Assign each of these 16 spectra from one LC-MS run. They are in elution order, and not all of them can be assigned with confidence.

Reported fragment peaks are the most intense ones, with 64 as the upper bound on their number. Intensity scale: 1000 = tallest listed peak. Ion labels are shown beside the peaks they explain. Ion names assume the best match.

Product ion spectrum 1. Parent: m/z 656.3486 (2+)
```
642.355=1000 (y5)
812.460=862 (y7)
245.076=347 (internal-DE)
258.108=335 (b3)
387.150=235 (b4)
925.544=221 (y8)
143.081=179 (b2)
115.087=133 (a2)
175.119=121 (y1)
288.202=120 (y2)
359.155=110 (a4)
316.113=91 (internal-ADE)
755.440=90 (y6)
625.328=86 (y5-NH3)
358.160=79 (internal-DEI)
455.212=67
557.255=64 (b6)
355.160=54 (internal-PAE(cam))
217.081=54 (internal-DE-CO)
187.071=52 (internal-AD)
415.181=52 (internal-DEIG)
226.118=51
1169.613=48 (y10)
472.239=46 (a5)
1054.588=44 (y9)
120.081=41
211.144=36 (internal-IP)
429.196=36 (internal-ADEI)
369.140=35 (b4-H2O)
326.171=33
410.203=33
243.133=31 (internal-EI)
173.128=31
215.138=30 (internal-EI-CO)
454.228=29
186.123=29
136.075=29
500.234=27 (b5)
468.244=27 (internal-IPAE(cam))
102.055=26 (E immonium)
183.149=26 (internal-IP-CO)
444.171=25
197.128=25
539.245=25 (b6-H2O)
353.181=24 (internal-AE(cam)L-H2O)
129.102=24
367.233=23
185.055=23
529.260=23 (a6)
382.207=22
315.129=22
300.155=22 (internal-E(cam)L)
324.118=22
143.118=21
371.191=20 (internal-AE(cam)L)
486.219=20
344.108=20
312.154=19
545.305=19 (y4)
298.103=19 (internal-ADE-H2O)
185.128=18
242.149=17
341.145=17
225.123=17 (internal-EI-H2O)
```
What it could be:
1) AADEIGIPAE(cam)LR | likely
Measured neutral mass: 1310.683 Da

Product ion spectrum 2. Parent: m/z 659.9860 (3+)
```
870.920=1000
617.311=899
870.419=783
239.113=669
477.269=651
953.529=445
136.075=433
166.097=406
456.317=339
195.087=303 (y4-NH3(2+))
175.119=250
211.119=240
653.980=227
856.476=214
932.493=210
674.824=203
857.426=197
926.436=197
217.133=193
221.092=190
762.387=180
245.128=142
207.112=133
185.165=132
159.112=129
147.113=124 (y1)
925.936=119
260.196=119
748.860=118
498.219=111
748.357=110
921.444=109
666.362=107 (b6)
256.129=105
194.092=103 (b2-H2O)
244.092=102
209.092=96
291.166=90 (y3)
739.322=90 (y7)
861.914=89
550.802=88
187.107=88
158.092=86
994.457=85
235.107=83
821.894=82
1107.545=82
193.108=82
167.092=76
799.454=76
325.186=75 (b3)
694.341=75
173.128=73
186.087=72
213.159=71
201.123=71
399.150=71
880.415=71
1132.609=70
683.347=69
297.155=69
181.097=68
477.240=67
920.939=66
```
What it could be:
1) NPINVQPAQFEAFDDGSK selected as M+1 | long shot
2) HTPFFNGYRPQFYFR selected as M+1 | long shot
Measured neutral mass: 1976.936 Da (M+1 peak)

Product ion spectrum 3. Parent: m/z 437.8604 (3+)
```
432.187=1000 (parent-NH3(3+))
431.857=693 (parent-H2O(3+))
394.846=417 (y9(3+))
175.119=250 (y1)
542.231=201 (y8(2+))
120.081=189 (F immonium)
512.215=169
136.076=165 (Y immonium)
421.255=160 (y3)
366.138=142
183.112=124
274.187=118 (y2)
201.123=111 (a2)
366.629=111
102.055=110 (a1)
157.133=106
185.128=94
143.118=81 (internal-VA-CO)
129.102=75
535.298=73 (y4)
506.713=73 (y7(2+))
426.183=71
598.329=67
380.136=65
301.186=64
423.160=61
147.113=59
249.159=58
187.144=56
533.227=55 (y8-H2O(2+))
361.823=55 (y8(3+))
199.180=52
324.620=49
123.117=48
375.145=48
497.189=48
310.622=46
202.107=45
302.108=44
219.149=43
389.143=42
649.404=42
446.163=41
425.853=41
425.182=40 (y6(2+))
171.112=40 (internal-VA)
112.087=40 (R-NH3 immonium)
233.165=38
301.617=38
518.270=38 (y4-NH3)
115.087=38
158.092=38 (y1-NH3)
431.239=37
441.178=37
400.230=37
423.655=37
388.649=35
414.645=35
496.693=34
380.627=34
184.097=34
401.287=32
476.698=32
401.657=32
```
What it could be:
1) EVAYFENFVR with a calcium ion in place of two protons (+37.947 Da) (unlocalised) | very likely
Measured neutral mass: 1310.559 Da

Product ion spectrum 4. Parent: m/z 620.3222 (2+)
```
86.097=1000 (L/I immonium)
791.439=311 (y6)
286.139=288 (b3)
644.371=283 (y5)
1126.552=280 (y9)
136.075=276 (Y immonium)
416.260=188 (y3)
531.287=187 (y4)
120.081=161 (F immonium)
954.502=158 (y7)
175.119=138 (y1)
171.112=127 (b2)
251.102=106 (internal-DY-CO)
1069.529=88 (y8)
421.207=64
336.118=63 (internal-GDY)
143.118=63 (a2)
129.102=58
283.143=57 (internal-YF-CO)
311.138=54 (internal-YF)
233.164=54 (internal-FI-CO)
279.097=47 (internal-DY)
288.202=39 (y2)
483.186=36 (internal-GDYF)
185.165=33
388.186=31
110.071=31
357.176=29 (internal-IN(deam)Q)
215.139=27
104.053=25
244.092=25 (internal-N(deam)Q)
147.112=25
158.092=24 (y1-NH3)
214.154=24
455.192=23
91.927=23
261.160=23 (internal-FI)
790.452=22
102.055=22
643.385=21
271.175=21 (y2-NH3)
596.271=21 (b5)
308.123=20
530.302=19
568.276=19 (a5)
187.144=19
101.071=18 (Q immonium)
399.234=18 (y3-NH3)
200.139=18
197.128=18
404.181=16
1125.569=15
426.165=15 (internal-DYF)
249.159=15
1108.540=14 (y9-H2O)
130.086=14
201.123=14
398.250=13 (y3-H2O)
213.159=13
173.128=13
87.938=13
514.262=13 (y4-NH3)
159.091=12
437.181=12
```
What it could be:
1) IGDYFIN(deam)QLR | near certain
Modified residues: deamidation on N7
Formula: C57H86N14O17
Precursor mass error: +0.2 ppm
Measured neutral mass: 1238.630 Da
Stretches of unproven order: none

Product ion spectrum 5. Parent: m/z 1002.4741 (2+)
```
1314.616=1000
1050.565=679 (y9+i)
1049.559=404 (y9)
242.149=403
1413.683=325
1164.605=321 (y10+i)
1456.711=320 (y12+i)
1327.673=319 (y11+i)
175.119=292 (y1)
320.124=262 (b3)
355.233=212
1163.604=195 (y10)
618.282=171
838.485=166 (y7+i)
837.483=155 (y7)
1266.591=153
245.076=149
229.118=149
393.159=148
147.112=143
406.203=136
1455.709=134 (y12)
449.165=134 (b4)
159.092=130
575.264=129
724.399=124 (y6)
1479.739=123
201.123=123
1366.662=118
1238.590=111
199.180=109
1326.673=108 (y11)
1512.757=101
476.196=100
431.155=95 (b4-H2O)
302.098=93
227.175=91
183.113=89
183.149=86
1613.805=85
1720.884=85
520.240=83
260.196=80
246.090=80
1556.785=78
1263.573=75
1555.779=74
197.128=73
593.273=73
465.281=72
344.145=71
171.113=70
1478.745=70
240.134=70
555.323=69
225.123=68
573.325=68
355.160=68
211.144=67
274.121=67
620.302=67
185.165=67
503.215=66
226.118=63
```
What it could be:
1) FGDEVEYNPDLSYSLVR selected as M+1 | near certain
Modified residues: none
Formula: C90H131N21O31
Measured neutral mass: 2002.934 Da (M+1 peak)
Stretches of unproven order: F1-D3, P9-D10, S12-V16

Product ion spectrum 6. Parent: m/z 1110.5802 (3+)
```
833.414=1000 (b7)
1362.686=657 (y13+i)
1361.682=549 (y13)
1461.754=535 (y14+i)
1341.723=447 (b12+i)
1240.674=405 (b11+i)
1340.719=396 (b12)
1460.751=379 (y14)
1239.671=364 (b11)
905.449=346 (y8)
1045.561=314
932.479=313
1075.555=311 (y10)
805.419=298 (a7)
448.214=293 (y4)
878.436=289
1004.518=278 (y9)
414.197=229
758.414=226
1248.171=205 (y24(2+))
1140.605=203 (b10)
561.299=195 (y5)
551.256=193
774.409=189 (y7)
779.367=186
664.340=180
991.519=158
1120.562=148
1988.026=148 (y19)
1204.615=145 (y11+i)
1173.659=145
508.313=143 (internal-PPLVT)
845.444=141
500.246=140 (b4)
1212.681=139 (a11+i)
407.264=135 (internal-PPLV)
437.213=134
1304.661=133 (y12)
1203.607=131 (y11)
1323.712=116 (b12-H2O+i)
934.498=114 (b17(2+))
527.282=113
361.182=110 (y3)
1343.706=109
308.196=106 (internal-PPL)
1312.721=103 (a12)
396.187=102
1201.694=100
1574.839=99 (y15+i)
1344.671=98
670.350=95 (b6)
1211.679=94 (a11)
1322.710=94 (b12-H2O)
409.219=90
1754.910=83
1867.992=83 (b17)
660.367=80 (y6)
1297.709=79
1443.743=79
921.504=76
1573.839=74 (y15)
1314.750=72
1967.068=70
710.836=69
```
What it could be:
1) VREDLGYPPLVTPTSQ(deam)IVGTQAVMNVISGER selected as M+2 | very likely
Modified residues: deamidation on Q16
Formula: C145H239N39O48S
Measured neutral mass: 3328.719 Da (M+2 peak)
Stretches of unproven order: V1-D4, L5-G6, P8-L10, P13-Q16, G29-R31

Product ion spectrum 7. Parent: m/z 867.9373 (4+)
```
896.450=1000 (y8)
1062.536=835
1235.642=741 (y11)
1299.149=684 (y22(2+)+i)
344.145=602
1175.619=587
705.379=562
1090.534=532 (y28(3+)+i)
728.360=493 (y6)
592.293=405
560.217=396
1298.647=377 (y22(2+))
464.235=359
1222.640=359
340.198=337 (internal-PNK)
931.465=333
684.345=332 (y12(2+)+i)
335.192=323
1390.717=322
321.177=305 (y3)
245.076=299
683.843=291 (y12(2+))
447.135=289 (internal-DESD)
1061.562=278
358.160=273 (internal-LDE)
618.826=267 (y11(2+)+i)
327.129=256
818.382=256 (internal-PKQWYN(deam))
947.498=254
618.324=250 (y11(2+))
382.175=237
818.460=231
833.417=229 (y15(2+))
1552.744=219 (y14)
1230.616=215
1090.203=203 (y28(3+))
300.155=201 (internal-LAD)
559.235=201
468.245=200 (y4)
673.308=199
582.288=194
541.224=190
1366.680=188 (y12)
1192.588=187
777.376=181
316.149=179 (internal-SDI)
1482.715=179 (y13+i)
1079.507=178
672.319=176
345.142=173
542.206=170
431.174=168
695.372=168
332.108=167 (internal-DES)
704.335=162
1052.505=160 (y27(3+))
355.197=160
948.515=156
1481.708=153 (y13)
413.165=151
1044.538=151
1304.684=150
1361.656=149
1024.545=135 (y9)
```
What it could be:
1) VVLDESDIPKQWYN(deam)ILADMPNKPAPYFSSK selected as M+2 | likely
2) VVLDESDIPKQ(deam)WYNILADMPNKPAPYFSSK selected as M+2 | long shot
Measured neutral mass: 3467.720 Da (M+2 peak)

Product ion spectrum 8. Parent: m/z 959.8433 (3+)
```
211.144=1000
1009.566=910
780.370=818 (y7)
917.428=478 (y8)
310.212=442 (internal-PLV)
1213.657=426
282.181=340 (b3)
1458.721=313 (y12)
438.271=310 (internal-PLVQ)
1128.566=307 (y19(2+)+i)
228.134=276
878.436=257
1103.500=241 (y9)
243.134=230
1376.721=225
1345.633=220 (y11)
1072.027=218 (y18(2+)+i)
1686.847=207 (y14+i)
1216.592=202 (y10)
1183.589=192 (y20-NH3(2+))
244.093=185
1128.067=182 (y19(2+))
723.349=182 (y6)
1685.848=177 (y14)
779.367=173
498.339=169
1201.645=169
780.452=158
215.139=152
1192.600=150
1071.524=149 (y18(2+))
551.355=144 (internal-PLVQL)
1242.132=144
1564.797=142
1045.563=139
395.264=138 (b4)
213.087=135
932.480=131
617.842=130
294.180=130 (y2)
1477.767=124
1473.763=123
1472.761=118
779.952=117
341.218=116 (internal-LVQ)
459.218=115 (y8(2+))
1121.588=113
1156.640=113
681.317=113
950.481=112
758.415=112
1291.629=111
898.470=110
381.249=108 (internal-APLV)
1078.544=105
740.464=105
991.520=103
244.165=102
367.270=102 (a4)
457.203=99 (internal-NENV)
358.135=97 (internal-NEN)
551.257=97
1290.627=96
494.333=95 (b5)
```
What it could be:
1) IAPLVQLNENVNILELWHGPTC(cam)AFK selected as M+1 | toss-up
2) IAPLVQLNEN(deam)VNILELWHGPTC(cam)AFK | long shot
3) IAPLVQLNENVN(deam)ILELWHGPTC(cam)AFK | long shot
4) IAPLVQ(deam)LNENVNILELWHGPTC(cam)AFK | long shot
Measured neutral mass: 2876.508 Da (M+1 peak)

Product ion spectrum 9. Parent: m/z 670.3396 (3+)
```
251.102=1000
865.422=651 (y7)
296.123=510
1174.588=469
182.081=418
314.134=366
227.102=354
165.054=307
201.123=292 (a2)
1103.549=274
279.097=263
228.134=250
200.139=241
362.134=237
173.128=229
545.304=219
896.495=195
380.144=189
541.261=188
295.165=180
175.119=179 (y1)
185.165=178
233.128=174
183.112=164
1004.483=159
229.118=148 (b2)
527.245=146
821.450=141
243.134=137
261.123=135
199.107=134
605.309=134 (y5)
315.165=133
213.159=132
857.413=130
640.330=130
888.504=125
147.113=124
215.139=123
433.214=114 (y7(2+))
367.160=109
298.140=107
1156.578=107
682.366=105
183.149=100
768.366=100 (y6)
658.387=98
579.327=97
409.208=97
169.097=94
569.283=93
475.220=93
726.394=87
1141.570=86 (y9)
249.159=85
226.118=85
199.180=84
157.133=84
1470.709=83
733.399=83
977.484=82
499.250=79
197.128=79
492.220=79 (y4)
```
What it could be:
1) VEPGSN(deam)GIIYLPYLMGER | very likely
Modified residues: deamidation on N6
Formula: C91H141N21O28S
Precursor mass error: -0.3 ppm
Measured neutral mass: 2007.997 Da
Stretches of unproven order: V1-E2, P3-I9, Y10-L11, M15-E17

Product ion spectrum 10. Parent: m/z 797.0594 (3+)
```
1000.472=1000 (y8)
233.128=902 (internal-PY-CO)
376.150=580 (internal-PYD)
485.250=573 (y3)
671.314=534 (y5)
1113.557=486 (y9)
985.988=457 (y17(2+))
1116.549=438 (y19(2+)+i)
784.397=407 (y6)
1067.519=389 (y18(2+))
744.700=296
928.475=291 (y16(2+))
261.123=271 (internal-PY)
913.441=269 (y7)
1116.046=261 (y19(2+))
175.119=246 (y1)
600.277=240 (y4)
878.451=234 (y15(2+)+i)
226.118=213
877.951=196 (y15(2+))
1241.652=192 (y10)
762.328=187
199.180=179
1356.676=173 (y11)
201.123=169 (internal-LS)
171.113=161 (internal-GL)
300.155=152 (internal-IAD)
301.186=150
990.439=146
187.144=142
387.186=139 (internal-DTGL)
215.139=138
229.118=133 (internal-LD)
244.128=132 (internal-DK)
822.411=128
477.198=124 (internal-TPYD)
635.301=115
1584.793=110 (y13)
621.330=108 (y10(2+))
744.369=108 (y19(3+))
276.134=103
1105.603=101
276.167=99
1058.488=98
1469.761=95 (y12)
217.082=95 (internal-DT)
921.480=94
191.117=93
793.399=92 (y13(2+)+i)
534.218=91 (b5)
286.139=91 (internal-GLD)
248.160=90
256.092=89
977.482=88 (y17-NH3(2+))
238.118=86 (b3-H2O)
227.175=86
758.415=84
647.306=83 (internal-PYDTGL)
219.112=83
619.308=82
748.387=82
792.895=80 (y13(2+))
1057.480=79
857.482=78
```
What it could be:
1) GTPYDTGLDLDKLSEIADYFR | near certain
Modified residues: none
Formula: C107H161N25O37
Precursor mass error: +3.3 ppm
Measured neutral mass: 2388.156 Da
Stretches of unproven order: G1-T2, G7-L8, Y19-F20

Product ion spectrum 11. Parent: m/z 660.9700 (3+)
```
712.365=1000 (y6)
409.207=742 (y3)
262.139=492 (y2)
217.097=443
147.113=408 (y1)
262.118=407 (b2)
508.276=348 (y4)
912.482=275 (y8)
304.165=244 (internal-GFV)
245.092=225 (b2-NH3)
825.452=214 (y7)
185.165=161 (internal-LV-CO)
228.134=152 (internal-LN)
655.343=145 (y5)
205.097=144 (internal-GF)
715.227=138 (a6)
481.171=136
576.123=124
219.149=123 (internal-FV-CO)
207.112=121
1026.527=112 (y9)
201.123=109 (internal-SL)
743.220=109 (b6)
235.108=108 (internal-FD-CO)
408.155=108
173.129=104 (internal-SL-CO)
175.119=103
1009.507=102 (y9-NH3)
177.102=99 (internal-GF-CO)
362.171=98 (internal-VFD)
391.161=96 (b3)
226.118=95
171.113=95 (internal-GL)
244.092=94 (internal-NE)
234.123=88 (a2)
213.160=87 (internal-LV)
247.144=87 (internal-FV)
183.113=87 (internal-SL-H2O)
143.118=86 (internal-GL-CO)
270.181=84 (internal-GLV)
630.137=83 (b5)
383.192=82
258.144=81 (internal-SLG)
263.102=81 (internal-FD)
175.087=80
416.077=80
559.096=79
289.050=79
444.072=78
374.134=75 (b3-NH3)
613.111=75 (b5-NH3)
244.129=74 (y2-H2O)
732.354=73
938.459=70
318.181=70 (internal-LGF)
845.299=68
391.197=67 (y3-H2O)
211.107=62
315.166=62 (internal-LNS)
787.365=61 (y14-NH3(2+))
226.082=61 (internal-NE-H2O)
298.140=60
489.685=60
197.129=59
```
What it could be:
1) FNEEGLVLNSLGFVFDK, carrying an iron(III) ion in place of three protons (+52.911 Da) at an undetermined site | very likely
Measured neutral mass: 1979.888 Da

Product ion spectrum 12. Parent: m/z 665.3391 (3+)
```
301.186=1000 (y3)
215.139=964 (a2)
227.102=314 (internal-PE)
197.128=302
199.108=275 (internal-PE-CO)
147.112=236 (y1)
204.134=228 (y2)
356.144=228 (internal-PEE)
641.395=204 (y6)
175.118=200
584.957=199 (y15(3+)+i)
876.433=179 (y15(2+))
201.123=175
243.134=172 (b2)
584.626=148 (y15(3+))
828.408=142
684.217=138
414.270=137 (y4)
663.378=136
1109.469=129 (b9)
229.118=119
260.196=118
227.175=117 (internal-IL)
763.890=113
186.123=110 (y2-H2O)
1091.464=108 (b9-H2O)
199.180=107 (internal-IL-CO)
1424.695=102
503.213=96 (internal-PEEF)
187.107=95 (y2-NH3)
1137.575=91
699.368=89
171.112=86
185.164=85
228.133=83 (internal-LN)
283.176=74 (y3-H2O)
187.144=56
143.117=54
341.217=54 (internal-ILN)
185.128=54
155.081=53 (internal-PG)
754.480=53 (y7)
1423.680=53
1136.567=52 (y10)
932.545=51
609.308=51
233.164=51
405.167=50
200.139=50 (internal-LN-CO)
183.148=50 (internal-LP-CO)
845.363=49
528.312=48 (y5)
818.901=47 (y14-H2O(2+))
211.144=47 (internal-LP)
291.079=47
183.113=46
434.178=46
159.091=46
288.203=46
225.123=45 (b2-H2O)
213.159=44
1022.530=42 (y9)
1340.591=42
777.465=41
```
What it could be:
1) ELPEEFLNDMILNLPGK + a sodium ion in place of a proton (+21.982 Da) (site open) | very likely
Measured neutral mass: 1992.995 Da

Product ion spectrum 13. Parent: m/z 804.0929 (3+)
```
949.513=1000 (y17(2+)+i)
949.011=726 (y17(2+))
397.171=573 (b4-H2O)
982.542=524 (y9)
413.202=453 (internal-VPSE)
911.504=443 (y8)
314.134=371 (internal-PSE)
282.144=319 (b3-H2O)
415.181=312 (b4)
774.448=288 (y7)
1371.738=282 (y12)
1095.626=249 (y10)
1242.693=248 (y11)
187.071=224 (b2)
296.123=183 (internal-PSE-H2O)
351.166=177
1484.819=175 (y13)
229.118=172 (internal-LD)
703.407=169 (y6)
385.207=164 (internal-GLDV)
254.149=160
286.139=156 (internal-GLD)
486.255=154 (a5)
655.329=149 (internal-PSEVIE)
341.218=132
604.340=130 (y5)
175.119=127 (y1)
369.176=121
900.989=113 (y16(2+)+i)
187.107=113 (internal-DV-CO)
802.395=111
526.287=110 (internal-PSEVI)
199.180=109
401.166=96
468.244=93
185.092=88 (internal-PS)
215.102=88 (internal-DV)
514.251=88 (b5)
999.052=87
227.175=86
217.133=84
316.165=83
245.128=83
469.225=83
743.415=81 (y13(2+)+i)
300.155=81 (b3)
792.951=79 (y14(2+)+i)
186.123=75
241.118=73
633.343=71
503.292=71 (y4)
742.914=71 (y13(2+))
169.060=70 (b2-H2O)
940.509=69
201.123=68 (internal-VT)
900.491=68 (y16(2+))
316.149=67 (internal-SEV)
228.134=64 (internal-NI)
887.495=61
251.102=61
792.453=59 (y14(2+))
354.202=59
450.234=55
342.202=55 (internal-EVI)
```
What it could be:
1) EGLDVPSEVIEFIAHAVTTNIR | likely
Measured neutral mass: 2409.257 Da

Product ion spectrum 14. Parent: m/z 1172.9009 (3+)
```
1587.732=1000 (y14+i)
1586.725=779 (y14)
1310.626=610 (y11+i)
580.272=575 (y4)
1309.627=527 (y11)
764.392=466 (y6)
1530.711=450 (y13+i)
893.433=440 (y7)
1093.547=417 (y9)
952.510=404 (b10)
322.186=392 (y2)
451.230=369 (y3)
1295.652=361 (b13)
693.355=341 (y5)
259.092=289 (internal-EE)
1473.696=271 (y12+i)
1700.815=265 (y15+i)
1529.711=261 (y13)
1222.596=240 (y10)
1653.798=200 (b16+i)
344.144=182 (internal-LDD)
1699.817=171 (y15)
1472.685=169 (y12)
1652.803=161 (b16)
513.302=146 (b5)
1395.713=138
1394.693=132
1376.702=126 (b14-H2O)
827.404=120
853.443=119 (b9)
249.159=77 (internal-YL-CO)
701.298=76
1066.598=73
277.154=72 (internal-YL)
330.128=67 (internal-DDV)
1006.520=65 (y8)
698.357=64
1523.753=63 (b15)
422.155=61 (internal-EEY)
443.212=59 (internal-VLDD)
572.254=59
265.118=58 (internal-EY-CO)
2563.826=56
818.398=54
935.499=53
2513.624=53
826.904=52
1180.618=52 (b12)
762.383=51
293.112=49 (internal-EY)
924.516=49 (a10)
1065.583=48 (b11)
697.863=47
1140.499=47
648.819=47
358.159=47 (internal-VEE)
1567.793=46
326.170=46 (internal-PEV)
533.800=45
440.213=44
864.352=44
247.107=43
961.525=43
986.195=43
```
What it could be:
1) LIGTQGGPEVLDDVEEYLGGYSESLEALEEFR selected as M+2 | near certain
Modified residues: none
Formula: C155H236N36O57
Measured neutral mass: 3515.681 Da (M+2 peak)
Stretches of unproven order: L1-Q5, G6-E9, V14-E15, F31-R32

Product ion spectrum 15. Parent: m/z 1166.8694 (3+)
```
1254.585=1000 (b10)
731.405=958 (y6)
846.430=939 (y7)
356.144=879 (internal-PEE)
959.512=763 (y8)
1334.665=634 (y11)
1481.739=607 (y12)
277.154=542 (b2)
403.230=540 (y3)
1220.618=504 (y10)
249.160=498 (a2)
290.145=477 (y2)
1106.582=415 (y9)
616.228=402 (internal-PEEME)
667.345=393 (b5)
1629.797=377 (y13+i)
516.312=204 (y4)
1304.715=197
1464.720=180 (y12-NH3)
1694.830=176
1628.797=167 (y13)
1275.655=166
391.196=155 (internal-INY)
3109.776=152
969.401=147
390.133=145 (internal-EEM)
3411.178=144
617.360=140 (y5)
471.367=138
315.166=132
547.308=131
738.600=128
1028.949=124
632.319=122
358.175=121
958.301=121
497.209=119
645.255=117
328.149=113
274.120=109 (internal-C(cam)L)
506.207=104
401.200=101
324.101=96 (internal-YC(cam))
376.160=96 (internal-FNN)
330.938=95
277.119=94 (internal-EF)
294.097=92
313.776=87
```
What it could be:
1) YIINYC(cam)LENAPEEMEFFNNFIDNTLLDR selected as M+1 | very likely
2) YIINYC(cam)LEN(deam)APEEMEFFNNFIDNTLLDR | long shot
Modified residues: carbamidomethylation on C6
Formula: C157H229N37O50S2
Measured neutral mass: 3497.586 Da (M+1 peak)
Stretches of unproven order: Y1-I2, I3-Y5, C6-A10, P11-E15, D27-R28

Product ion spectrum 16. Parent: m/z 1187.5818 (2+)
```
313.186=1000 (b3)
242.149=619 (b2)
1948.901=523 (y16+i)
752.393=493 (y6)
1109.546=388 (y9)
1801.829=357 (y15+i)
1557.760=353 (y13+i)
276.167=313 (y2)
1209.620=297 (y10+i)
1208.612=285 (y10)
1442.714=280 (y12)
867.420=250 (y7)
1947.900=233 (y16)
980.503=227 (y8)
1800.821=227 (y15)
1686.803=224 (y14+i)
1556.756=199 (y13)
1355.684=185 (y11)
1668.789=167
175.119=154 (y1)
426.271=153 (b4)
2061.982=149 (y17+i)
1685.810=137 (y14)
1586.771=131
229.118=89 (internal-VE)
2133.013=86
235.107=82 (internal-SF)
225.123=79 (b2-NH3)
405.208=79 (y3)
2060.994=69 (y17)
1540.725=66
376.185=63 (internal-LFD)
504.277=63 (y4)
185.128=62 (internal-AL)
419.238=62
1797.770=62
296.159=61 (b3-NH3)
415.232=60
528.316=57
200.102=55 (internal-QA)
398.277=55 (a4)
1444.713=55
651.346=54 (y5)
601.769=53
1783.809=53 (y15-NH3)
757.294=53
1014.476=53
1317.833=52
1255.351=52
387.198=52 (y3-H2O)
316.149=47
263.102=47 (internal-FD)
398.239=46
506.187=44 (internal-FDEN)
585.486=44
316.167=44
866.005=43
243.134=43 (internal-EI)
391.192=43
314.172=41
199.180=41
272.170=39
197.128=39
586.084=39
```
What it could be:
1) IQALFDENSFVEIDTFVETR selected as M+1 | likely
2) IQALFDEN(deam)SFVEIDTFVETR | long shot
Measured neutral mass: 2373.149 Da (M+1 peak)

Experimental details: Cleavage enzyme: trypsin. The measurements used Q Exactive as the mass spectrometer and HCD for fragmentation.